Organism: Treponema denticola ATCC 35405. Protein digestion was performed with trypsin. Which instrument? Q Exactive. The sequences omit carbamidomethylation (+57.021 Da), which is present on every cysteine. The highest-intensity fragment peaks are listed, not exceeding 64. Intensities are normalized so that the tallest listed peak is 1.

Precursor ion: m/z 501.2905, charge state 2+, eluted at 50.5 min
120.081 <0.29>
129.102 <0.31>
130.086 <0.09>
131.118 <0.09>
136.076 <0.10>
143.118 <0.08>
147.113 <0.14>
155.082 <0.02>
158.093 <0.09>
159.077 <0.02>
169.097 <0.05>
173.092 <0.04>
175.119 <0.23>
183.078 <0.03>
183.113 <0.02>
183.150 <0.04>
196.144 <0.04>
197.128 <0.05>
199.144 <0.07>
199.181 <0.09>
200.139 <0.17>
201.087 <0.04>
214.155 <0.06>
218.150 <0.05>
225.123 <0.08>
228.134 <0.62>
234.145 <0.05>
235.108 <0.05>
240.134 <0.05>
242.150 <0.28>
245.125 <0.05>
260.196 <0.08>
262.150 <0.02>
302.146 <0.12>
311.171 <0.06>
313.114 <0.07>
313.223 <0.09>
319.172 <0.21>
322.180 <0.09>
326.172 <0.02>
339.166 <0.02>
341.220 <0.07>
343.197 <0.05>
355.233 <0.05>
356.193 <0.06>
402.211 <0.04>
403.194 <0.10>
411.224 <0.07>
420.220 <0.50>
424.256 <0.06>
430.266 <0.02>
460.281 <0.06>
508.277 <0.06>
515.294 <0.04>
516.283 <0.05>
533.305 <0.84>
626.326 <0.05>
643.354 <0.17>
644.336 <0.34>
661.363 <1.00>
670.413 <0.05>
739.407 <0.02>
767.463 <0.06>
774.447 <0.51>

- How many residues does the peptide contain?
  Length: 10 residues.

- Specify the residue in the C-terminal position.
  R, that is, arginine.

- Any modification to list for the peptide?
  No, there is none to report.

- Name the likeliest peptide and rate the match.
  GGIIQLTGSR - secure

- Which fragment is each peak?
  m/z 158.093: y1-NH3
m/z 159.077: int(TG)
m/z 175.119: y1
m/z 200.139: a3
m/z 214.155: int(IQ-CO)
m/z 228.134: b3
m/z 242.150: int(IQ)
m/z 245.125: y2-NH3
m/z 262.150: y2
m/z 302.146: y3-NH3
m/z 313.223: a4
m/z 319.172: y3
m/z 322.180: y6-H2O^2+
m/z 341.220: b4
m/z 343.197: int(QLT)
m/z 355.233: int(IIQ)
m/z 402.211: y4-H2O
m/z 403.194: y4-NH3
m/z 420.220: y4
m/z 515.294: y5-H2O
m/z 516.283: y5-NH3
m/z 533.305: y5
m/z 643.354: y6-H2O
m/z 644.336: y6-NH3
m/z 661.363: y6
m/z 774.447: y7

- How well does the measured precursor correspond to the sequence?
  Since the calculated m/z is 501.2905, the error works out to -0.1 ppm.

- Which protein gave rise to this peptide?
  Uncharacterized protein (TDE_1247, Q73NA8), residues 148 to 157.